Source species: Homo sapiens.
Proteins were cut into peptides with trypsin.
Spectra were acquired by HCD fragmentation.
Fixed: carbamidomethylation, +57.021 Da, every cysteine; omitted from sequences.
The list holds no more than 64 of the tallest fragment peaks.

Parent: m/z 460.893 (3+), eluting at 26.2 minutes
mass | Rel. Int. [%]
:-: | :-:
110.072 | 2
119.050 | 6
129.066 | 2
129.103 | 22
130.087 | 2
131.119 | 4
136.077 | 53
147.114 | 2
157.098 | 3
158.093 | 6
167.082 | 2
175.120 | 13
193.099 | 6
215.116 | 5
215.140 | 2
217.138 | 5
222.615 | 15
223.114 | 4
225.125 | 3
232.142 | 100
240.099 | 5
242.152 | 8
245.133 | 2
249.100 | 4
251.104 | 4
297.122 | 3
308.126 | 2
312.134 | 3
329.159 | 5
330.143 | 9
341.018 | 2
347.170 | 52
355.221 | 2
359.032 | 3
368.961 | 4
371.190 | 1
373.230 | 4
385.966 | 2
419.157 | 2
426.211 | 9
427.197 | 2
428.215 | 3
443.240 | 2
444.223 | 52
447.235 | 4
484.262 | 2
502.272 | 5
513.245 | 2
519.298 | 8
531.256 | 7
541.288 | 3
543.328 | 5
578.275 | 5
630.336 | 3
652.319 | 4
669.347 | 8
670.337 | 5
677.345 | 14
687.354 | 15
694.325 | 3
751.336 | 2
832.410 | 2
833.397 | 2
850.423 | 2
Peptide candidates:
#1 KMLEQGYSPN[Deamidated]GR (prob. 0.99)
Molecular formula: C58H93N17O20S; Calculated monoisotopic mass: 1379.6503 Da; Organism: Homo sapiens; Precursor neutral mass: 1379.657 Da; Order taken from the database: K1-L3
Ions assigned:
imm(Y): 136.077
y1-NH3: 158.093
y1: 175.120
y2-NH3: 215.116
internal ML-CO: 217.138
y4++: 222.615
y2: 232.142
internal ML: 245.133
internal YS: 251.104
internal GYS: 308.126
y3-H2O: 329.159
y3-NH3: 330.143
y3: 347.170
b3-H2O: 355.221
b3: 373.230
y4-H2O: 426.211
y4-NH3: 427.197
internal LEQG: 428.215
y4: 444.223
b4-H2O: 484.262
b4: 502.272
y5-H2O: 513.245
y5: 531.256
b5: 630.336
b6-H2O: 669.347
b6: 687.354
y6: 694.325
y7: 751.336
b7-H2O: 832.410
b7-NH3: 833.397
b7: 850.423